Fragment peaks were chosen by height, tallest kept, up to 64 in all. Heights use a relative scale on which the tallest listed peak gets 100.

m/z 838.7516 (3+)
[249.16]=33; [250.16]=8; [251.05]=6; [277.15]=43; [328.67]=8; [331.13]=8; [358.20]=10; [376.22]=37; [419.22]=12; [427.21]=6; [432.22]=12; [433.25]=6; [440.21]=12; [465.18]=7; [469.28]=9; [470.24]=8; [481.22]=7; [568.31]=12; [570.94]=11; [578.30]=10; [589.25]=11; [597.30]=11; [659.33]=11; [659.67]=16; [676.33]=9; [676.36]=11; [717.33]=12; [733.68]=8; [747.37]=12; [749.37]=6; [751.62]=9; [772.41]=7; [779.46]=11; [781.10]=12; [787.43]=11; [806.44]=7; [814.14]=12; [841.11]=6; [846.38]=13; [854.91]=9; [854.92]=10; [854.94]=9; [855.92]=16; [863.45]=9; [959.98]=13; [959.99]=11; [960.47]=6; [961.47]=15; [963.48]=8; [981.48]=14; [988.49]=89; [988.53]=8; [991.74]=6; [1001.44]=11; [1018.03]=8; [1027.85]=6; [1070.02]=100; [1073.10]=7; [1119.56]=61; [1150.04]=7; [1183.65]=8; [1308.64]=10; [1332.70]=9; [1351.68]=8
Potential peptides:
1. LYVYGPLPQTFDKEWVAMQTK, 0.90
Modified residues: none
Formula: C119H176N26O32S
Monoisotopic mass: 2513.2665 Da
Cleavages seen: 8 of 20
Interpreted peaks: 578.30 -> y5, 863.45 -> y7, 432.22 -> y7 2+, 854.92 -> y14 2+, 959.99 -> y16 2+, 988.49 -> y17 2+, 1119.56 -> y19 2+, 277.15 -> b2, 376.22 -> b3, 806.44 -> b7, 1070.02 -> b18 2+, 358.20 -> y3-H2O, 960.47 -> b16-NH3 2+, 249.16 -> a2

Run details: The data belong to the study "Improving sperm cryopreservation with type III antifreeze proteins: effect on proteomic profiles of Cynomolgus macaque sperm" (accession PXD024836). Recorded for this sample: organism: Macaca fascicularis; material: sperm. Digested with trypsin. Acquisition was done on timsTOF Pro.